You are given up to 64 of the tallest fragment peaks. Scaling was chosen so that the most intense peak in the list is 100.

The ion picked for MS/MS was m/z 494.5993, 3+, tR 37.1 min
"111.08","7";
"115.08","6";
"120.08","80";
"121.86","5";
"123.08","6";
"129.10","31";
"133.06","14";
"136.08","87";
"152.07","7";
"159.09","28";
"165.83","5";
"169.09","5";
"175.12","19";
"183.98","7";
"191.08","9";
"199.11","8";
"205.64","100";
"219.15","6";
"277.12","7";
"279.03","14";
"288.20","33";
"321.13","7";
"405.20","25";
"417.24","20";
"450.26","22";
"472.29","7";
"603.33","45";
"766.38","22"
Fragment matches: y1 +R at 175.12 | y2 +I at 288.20 | y3 +E at 417.24 | y4 +W at 603.33 | y5 +Y at 766.38 | b2 +FE at 277.12 | int. PT at 199.11 | imm F at 120.08 | imm Y at 136.08 | imm W at 159.09
Putative peptide: FEKPTIYWEIR
Probability: 99%
Close rivals: none found
Elemental formula: C72H104N16O18 | Calculated monoisotopic mass: 1480.7715 Da | Intensity explained: 55% | Backbone bonds with an ion: 6 of 10 | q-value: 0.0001 | Neutral mass: 1480.776 Da | Residues the ladder does not order: F1-E2, K3-I6

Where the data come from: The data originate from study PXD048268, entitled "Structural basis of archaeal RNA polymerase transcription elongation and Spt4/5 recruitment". The sample was sourced from Pyrococcus furiosus. Experimental condition: material: His-tag affinity eluate from cell lysate; genotype: His-tagged rpoD (RNA polymerase subunit D); treatment: pulldown bait: His-tagged RNA polymerase; time: 12 hours growth; medium: half-strength SME with yeast extract, peptone, pyruvate; setting: 95 °C, anaerobic. The digestion used trypsin. The instrument was Q Exactive HF.